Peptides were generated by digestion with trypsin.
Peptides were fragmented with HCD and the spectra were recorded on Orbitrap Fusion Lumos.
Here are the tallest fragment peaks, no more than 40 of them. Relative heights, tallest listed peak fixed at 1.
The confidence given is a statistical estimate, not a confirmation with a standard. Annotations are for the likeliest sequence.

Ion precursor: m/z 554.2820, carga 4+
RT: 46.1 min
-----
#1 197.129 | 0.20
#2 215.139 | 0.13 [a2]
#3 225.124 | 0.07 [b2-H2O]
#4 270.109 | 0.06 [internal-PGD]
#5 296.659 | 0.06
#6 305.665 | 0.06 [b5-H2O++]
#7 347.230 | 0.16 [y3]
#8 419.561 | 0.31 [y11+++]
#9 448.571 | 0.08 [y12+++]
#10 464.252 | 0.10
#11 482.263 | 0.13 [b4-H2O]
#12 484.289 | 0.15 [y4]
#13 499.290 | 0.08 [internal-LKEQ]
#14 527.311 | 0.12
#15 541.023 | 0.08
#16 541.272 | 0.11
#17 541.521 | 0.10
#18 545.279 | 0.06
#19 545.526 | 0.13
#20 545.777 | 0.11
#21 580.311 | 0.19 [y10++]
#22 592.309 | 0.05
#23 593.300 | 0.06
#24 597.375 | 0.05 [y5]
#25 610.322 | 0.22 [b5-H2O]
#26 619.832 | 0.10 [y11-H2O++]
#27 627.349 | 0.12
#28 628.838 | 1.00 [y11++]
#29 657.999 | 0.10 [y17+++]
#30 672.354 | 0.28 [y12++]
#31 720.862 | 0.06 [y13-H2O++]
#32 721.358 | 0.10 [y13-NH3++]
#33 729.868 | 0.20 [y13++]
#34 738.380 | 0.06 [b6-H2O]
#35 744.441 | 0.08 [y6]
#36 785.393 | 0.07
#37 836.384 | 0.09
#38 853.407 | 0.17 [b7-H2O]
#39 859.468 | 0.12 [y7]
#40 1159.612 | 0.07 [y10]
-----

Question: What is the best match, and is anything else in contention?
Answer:
1. ELKEQQDSPGDKDFLHSLK - very high, 99%

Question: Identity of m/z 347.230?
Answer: The peak at m/z 347.230 is the ion y3, which here means the last 3 residues (SLK), charge 1+.

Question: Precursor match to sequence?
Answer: Referenced to the computed m/z of 554.2814, the error is +1.1 ppm.

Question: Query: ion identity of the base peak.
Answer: The peak at m/z 628.838 is y11++: the last 11 residues (PGDKDFLHSLK), charge 2+.